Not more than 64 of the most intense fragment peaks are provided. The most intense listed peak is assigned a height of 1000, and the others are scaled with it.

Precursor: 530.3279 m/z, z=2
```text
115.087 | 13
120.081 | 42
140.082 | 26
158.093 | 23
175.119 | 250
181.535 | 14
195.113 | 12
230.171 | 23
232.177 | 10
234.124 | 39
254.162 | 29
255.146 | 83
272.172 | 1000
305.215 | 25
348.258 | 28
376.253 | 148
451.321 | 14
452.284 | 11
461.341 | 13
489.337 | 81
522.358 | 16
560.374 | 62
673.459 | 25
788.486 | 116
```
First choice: (+304.21)-AIALDPR
Est. probability: 99%
Molecular formula: C41[13C]7H83N11[15N]2O13 | Error: +0.3 ppm | Explained intensity: 89% | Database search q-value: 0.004 | Residues whose order the peaks leave open: none
Peaks accounted for:
```text
115.087 | 13 ?
120.081 | 42 ?
140.082 | 26 ?
158.093 | 23 y1-17
175.119 | 250 y1
181.535 | 14 ?
195.113 | 12 ?
230.171 | 23 ?
232.177 | 10 ?
234.124 | 39 ?
254.162 | 29 y2-18
255.146 | 83 y2-17
272.172 | 1000 y2
305.215 | 25 intact tag
348.258 | 28 a1
376.253 | 148 b1
451.321 | 14 ?
452.284 | 11 ?
461.341 | 13 a2
489.337 | 81 b2
522.358 | 16 ?
560.374 | 62 b3
673.459 | 25 b4
788.486 | 116 b5
```

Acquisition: The sample was sourced from Mus musculus. The sample: strain: Ts65Dn x B6C3F1 offspring; material: cerebral cortex synaptic fraction; extract: Triton-insoluble synaptic fraction. The enzyme used for digestion was trypsin. The instrument was Orbitrap Fusion.